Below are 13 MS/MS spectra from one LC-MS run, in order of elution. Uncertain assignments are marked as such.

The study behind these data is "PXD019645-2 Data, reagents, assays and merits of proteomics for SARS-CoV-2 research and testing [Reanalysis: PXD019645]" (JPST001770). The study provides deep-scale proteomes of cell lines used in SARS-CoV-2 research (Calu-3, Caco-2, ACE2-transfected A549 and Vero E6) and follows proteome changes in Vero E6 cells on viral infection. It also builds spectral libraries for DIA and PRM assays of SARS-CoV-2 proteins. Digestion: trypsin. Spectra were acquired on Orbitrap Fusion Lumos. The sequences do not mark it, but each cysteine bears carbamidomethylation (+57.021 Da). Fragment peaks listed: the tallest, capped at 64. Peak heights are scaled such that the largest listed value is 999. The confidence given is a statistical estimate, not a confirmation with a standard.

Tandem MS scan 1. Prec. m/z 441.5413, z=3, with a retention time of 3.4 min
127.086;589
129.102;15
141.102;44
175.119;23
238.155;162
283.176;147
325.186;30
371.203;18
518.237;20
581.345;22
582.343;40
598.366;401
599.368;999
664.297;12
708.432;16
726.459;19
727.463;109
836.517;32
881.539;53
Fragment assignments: 129.102: y1-H2O, 518.237: y5
Proposed peptide: GLHSCHIPGCGK
Estimated confidence: 0.60
Not ruled out: none of these (confidence 0.40)

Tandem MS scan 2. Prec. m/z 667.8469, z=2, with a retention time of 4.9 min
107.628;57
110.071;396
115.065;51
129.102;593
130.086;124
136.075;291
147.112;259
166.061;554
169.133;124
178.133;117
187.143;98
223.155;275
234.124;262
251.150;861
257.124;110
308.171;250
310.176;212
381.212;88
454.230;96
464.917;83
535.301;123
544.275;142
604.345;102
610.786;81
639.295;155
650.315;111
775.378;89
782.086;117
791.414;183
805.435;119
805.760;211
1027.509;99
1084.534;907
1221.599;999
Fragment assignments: 110.071: immonium H, 129.102: y1-H2O, 130.086: y1-NH3, 136.075: immonium Y, 147.112: y1, 223.155: a2, 251.150: b2, 257.124: internal QQ, 308.171: b3, 310.176: y2, 381.212: y3, 535.301: b5, 544.275: y4, 791.414: b7, 1027.509: y8, 1084.534: y9, 1221.599: y10
Proposed peptide: IHGVQQQYAYK
Estimated confidence: 0.99
Not ruled out: none in contention

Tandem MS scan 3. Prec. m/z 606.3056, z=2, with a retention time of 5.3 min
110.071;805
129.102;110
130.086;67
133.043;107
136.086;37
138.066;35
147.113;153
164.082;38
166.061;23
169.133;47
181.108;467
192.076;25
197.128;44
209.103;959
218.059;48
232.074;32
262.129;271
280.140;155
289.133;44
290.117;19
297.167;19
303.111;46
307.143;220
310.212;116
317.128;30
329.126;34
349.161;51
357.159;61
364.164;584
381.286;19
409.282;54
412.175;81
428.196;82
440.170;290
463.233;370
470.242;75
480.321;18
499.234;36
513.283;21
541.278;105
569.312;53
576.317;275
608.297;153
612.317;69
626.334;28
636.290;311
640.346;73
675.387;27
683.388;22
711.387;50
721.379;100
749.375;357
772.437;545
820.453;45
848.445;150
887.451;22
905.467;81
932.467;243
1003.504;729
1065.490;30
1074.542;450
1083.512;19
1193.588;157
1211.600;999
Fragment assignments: 110.071: immonium H, 129.102: y1-H2O, 130.086: y1-NH3, 133.043: immonium C(cam), 147.113: y1, 169.133: internal PV-CO, 181.108: a2, 197.128: internal PV, 209.103: b2, 218.059: internal GC, 232.074: internal AC, 262.129: b3-H2O, 280.140: b3, 289.133: y2-H2O, 290.117: y2-NH3, 303.111: internal AAC, 307.143: y2, 310.212: internal PVL, 317.128: internal VGC, 329.126: internal ACP, 357.159: internal CPV, 364.164: y3, 409.282: internal PVLV, 412.175: a4, 428.196: internal ACPV, 440.170: b4, 463.233: y4, 470.242: internal CPVL, 576.317: y5, 608.297: a6, 626.334: internal PVLVGC, 636.290: b6, 675.387: y6, 721.379: a7, 749.375: b7, 772.437: y7, 820.453: a8, 848.445: b8, 887.451: b9-H2O, 905.467: b9, 932.467: y8, 1003.504: y9, 1065.490: b10, 1074.542: y10, 1211.600: precursor
Proposed peptide: HAACPVLVGCK
Estimated confidence: 0.99
Not ruled out: none in contention

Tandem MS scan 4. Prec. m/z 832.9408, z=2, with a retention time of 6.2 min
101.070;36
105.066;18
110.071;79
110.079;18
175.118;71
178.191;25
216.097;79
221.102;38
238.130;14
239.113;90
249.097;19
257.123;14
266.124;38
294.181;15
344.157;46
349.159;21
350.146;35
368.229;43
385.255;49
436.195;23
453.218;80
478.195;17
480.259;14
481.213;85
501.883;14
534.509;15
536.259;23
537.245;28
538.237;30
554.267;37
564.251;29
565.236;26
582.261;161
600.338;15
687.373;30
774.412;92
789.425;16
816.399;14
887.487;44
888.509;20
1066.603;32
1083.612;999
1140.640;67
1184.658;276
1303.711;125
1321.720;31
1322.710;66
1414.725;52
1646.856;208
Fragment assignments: 101.070: immonium Q, 110.071: immonium H, 175.118: y1, 216.097: b2, 221.102: internal HT-H2O, 238.130: internal QH-CO, 239.113: internal HT, 257.123: internal QQ, 266.124: internal QH, 344.157: b3, 368.229: y3-NH3, 385.255: y3, 453.218: a4, 481.213: b4, 554.267: a5, 564.251: b5-H2O, 565.236: b5-NH3, 582.261: b5, 600.338: y5, 687.373: y6, 774.412: y7, 789.425: y14(2+), 887.487: y8, 1083.612: y10, 1184.658: y11, 1303.711: y12-H2O, 1321.720: y12
Proposed peptide: SQQHTPVLSSSQPLR
Estimated confidence: 0.99
Not ruled out: none in contention

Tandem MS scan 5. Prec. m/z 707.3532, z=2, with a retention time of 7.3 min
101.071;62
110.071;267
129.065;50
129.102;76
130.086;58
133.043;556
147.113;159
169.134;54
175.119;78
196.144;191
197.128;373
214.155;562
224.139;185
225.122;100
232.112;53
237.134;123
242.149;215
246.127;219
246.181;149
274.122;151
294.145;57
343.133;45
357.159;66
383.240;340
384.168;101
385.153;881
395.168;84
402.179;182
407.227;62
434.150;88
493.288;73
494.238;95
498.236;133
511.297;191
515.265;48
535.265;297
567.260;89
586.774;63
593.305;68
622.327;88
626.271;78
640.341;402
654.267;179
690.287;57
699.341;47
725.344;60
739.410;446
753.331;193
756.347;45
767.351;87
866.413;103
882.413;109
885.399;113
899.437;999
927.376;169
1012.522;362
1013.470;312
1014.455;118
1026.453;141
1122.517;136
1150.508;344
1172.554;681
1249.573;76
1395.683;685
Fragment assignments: 101.071: a1, 110.071: immonium H, 129.102: y1-H2O, 130.086: y1-NH3, 133.043: immonium C(cam), 147.113: y1, 214.155: a2, 224.139: b2-H2O, 225.122: b2-NH3, 237.134: internal HV, 242.149: b2, 246.127: internal LC-CO, 246.181: y2, 274.122: internal LC, 383.240: y3, 384.168: b3-H2O, 385.153: b3-NH3, 395.168: internal EQH, 402.179: b3, 434.150: internal CLC, 493.288: y4-H2O, 494.238: internal VEQH, 498.236: b4-NH3, 511.297: y4, 515.265: b4, 586.774: y9(2+), 622.327: y5-H2O, 640.341: y5, 739.410: y6, 756.347: b6-H2O, 882.413: y7-NH3, 885.399: b7-H2O, 899.437: y7, 1012.522: y8, 1150.508: b9-H2O, 1172.554: y9, 1249.573: b10-H2O
Proposed peptide: QLCLCVEQHVK
Estimated confidence: 0.99
Not ruled out: none in contention

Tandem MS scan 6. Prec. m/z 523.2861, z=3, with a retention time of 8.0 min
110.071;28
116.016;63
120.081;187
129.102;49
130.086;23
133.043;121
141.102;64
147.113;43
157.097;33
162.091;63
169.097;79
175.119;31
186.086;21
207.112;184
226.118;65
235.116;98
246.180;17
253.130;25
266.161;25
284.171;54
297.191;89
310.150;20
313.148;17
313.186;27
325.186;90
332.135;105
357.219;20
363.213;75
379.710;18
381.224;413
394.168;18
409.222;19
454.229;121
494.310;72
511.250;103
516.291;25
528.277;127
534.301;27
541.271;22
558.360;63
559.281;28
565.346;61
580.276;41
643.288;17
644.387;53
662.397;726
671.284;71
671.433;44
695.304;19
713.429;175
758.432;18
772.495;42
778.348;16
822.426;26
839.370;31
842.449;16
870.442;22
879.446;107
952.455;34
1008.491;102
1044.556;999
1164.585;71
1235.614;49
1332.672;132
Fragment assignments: 110.071: immonium H, 129.102: y1-H2O, 130.086: y1-NH3, 147.113: y1, 246.180: y2, 310.150: b3, 381.224: a4, 409.222: b4, 541.271: b11(2+), 558.360: y5, 580.276: b6, 671.433: y6, 695.304: b7, 772.495: y7, 778.348: b8-H2O
Proposed peptide: ATHVGNDTTLAQIVK
Estimated confidence: 0.90
Not ruled out: none in contention

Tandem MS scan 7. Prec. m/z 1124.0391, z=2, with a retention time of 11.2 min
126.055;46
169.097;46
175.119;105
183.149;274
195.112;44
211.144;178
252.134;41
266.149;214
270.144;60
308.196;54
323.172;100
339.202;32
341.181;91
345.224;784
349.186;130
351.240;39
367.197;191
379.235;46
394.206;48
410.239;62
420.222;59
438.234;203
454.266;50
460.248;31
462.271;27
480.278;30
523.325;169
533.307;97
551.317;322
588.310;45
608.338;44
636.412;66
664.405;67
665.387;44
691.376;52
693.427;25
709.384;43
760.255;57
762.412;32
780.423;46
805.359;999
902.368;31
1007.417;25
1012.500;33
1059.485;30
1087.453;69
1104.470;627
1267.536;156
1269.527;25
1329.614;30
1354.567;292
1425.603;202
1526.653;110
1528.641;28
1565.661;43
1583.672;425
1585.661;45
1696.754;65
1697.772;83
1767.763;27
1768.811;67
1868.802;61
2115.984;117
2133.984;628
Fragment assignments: 169.097: internal PA, 175.119: y1, 183.149: a2, 195.112: internal PP, 211.144: b2, 252.134: internal PAT-H2O, 266.149: internal PPA, 270.144: internal PAT, 308.196: b3, 341.181: internal PATA, 345.224: y3, 351.240: a4, 367.197: internal PPAT, 379.235: b4, 438.234: internal PPATA, 454.266: internal PATAL, 460.248: y4, 462.271: b5-H2O, 480.278: b5, 523.325: a6, 533.307: b6-H2O, 551.317: b6, 588.310: y6, 664.405: b7, 805.359: y8, 902.368: y9-H2O, 1007.417: y10, 1087.453: y11-NH3, 1104.470: y11, 1267.536: y12, 1354.567: y13, 1425.603: y14, 1526.653: y15, 1565.661: y16-H2O, 1583.672: y16, 1696.754: y17, 2115.984: y22-H2O, 2133.984: y22
Proposed peptide: LPPATALGTASYPSDGCGADGLR
Estimated confidence: 0.99
Not ruled out: none in contention

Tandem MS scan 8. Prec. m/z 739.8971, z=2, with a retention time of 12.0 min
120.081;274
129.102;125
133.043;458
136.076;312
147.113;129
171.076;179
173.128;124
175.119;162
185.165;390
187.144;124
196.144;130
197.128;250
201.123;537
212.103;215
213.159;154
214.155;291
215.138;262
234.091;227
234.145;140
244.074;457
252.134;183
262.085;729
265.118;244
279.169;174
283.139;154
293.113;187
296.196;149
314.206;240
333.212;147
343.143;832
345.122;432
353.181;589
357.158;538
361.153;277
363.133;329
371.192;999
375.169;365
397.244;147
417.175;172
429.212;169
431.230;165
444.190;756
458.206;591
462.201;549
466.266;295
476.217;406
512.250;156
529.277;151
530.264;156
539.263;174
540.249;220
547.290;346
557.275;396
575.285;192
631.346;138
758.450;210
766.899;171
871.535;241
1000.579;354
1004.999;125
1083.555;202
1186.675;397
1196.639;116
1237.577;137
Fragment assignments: 136.076: immonium Y, 175.119: y1, 265.118: a2, 293.113: b2, 758.450: y6, 871.535: y7, 1000.579: y8, 1186.675: y10
Proposed peptide: YESVELTQQLLR
Estimated confidence: 0.90
Not ruled out: none in contention

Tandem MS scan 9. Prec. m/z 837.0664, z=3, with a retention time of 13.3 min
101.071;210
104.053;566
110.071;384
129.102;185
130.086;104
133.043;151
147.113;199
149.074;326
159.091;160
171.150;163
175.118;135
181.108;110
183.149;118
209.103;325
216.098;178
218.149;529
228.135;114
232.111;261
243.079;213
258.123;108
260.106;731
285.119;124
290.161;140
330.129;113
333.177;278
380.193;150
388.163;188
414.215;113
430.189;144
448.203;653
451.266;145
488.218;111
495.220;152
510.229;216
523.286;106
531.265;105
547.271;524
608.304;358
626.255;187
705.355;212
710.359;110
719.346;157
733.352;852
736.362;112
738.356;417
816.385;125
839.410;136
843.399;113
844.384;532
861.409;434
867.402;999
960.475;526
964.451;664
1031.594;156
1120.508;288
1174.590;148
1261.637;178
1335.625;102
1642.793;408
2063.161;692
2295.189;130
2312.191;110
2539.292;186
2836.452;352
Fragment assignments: 101.071: immonium Q, 104.053: immonium M, 110.071: immonium H, 129.102: y1-H2O, 130.086: y1-NH3, 133.043: immonium C(cam), 147.113: y1, 159.091: immonium W, 216.098: internal SQ, 218.149: y2, 228.135: internal VQ, 232.111: a2, 243.079: b2-NH3, 260.106: b2, 330.129: internal VDD, 333.177: y3, 380.193: internal LHE, 388.163: internal QCV, 414.215: internal VQW, 430.189: y4-H2O, 448.203: y4, 488.218: b4, 495.220: internal DLHE, 523.286: internal PPLSQ, 531.265: b9(2+), 547.271: y5, 733.352: y6, 738.356: b6, 816.385: b14-NH3(2+), 839.410: a7, 843.399: y7-H2O, 844.384: y7-NH3, 861.409: y7, 867.402: b7, 960.475: y8, 964.451: b8, 1120.508: y9, 1174.590: b10, 1261.637: b11, 1642.793: y14
Proposed peptide: MQLDLHEPPLSQCVQWVDDAK
Estimated confidence: 0.99
Not ruled out: none in contention

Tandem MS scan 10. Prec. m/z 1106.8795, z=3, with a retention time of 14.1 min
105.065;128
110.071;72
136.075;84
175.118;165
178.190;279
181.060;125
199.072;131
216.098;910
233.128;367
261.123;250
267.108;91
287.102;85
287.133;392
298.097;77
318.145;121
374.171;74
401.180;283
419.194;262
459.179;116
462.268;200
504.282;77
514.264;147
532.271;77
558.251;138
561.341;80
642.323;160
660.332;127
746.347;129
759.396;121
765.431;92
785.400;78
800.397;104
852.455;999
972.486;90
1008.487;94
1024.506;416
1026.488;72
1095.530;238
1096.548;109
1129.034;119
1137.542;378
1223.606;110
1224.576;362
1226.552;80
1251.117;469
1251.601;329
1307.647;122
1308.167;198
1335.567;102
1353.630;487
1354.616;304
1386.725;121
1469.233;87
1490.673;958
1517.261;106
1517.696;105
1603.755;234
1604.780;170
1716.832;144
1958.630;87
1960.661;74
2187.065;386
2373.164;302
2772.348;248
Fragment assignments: 110.071: immonium H, 136.075: immonium Y, 175.118: y1, 199.072: b2-NH3, 216.098: b2, 233.128: internal PY-CO, 261.123: internal PY, 267.108: internal HE, 287.133: b3, 318.145: internal PYG, 462.268: y4, 532.271: internal PYGTL, 561.341: y5, 765.431: y7, 800.397: b8-H2O, 852.455: y8, 972.486: y18(2+), 1024.506: y10, 1095.530: y11, 1129.034: y22-NH3(2+), 1137.542: y22(2+), 1224.576: y12, 1251.117: y25(2+), 1307.647: y26(2+), 1353.630: y13, 1490.673: y14, 1603.755: y15, 1716.832: y16, 2187.065: y21, 2373.164: y23, 2772.348: y28
Proposed peptide: SQAPYGTLGAVSGGEQVLLHEEAGDSGFVSLSR
Estimated confidence: 0.99
Not ruled out: none in contention

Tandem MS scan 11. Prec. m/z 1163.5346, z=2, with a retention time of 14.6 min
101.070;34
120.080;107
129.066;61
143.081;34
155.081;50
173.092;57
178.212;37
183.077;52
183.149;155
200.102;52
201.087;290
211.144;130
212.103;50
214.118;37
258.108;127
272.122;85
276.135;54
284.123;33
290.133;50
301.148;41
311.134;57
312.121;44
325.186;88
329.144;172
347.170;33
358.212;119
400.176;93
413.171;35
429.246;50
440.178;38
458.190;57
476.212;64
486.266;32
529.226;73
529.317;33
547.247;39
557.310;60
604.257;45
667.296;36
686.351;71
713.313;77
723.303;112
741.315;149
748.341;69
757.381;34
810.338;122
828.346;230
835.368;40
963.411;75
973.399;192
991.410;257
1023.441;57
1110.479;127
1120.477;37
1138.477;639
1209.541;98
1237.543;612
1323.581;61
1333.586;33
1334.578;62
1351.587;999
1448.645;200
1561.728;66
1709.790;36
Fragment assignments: 101.070: internal AG-CO, 120.080: immonium F, 129.066: internal AG, 143.081: b2, 183.149: internal PL-CO, 200.102: internal AGA, 201.087: y2-H2O, 211.144: internal PL, 212.103: internal NP, 214.118: b3, 258.108: internal AAD, 272.122: y3-H2O, 276.135: internal FAG, 290.133: y3, 301.148: a4, 311.134: b4-H2O, 325.186: internal NPL, 329.144: b4, 347.170: internal FAGA, 358.212: internal PLF, 429.246: internal PLFA, 486.266: internal PLFAG, 529.226: y6-H2O, 557.310: internal PLFAGA, 604.257: b7, 667.296: b13-H2O(2+), 723.303: b8-H2O, 741.315: b8, 810.338: b9-H2O, 828.346: b9, 963.411: a10, 973.399: b10-H2O, 991.410: b10, 1110.479: a11, 1120.477: b11-H2O, 1138.477: b11, 1237.543: b12, 1333.586: b13-H2O, 1351.587: b13, 1448.645: b14, 1561.728: b15
Proposed peptide: AAADSTSHSYFVNPLFAGAEAEA
Estimated confidence: 0.99
Not ruled out: none in contention

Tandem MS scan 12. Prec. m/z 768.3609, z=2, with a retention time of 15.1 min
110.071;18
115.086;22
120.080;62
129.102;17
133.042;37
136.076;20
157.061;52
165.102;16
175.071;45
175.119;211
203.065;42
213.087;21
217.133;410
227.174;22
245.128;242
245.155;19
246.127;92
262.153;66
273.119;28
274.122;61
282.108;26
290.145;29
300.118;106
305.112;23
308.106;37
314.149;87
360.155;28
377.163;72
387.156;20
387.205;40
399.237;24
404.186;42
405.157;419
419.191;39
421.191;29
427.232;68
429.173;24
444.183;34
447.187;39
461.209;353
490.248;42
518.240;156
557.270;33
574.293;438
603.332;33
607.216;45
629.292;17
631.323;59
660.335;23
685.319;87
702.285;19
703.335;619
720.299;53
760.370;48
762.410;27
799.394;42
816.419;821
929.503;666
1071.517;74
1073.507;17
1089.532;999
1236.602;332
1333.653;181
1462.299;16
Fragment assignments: 120.080: immonium F, 133.042: immonium C(cam), 175.071: a2, 175.119: y1, 203.065: b2, 213.087: internal DP, 217.133: internal PF-CO, 227.174: internal LL, 245.128: internal PF, 246.127: internal CL-CO, 273.119: y2-NH3, 274.122: internal CL, 282.108: b3-H2O, 290.145: y2, 300.118: b3, 308.106: internal FC, 360.155: internal DPF, 387.205: internal CLL, 404.186: y3, 405.157: internal PFC, 419.191: a4, 421.191: internal FCL, 429.173: b4-H2O, 444.183: y4-NH3, 447.187: b4, 461.209: y4, 518.240: internal PFCL, 557.270: y5-NH3, 574.293: y5, 607.216: b5, 631.323: internal PFCLL, 685.319: y6-H2O, 702.285: b6-H2O, 703.335: y6, 720.299: b6, 760.370: internal PFCLLE, 799.394: y7-NH3, 816.419: y7, 929.503: y8, 1071.517: y9-H2O, 1089.532: y9, 1236.602: y10, 1333.653: y11
Proposed peptide: SDPFCLLELGNDR
Estimated confidence: 0.99
Not ruled out: none in contention

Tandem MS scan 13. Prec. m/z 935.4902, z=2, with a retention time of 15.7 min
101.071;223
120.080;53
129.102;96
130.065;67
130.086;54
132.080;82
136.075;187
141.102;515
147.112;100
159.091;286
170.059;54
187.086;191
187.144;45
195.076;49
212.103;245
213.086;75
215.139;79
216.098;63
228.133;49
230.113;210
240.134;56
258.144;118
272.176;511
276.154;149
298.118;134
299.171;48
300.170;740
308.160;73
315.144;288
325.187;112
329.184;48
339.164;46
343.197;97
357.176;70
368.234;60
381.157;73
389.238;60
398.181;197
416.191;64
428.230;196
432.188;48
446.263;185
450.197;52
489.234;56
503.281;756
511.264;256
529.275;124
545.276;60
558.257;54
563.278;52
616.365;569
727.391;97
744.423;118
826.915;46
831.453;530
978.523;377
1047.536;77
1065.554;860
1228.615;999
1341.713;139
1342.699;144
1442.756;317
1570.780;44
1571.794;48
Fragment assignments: 101.071: immonium Q, 120.080: immonium F, 129.102: y1-H2O, 130.086: y1-NH3, 136.075: immonium Y, 147.112: y1, 159.091: immonium W, 187.144: internal TL-CO, 212.103: internal QT-H2O, 215.139: internal TL, 216.098: internal SQ, 228.133: internal LGG, 230.113: internal QT, 258.144: y2-H2O, 272.176: a2, 276.154: y2, 299.171: internal QLG, 300.170: b2, 315.144: internal WQ, 325.187: internal QTL-H2O, 329.184: internal SQL, 343.197: internal QTL, 357.176: internal GGLE, 389.238: y3, 398.181: internal WQT-H2O, 416.191: internal WQT, 428.230: b3, 446.263: y4, 450.197: internal SFSQ, 503.281: y5, 511.264: b4-H2O, 529.275: b4, 616.365: y6, 727.391: y7-NH3, 744.423: y7, 831.453: y8, 978.523: y9, 1047.536: y10-H2O, 1065.554: y10, 1228.615: y11, 1341.713: y12, 1442.756: y13
Proposed peptide: LWQTLYSFSQLGGLEK
Estimated confidence: 0.99
Not ruled out: none in contention